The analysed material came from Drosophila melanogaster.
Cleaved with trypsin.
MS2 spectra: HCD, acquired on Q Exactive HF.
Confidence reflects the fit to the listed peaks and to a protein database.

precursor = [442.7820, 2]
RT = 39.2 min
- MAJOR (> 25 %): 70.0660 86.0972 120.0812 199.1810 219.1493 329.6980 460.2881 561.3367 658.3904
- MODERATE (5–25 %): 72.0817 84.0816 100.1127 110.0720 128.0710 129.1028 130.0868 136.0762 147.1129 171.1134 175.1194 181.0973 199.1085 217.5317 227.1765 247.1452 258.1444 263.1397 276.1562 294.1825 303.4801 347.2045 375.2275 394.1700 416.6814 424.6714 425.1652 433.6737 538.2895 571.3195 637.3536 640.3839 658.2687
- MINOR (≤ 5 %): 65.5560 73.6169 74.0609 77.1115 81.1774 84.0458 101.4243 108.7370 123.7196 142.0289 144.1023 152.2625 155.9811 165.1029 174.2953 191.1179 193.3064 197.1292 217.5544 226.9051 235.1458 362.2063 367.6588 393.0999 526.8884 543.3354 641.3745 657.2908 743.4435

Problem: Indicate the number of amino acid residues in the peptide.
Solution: 8 residues in total.

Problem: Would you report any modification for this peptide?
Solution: None.

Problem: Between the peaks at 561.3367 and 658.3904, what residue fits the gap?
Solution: gap=97.0537; residue=proline (P); residue mass=97.0528

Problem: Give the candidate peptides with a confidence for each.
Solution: LIPTITAR (prob. 98%)

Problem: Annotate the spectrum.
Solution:
* 70.0660 = imm P
* 74.0609 = imm T
* 86.0972 = imm L/I
* 171.1134 = internal-PT-CO
* 175.1194 = y1
* 181.0973 = internal-PT-H2O
* 199.1085 = internal-PT
* 199.1810 = a2
* 227.1765 = b2
* 329.6980 = y6^2
* 347.2045 = y3
* 460.2881 = y4
* 561.3367 = y5
* 640.3839 = y6-H2O
* 658.3904 = y6

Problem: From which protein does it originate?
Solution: glutamyl aminopeptidase (CG8775, Q86P55), residues 963 to 970; it is shared, with other genes numbering 5.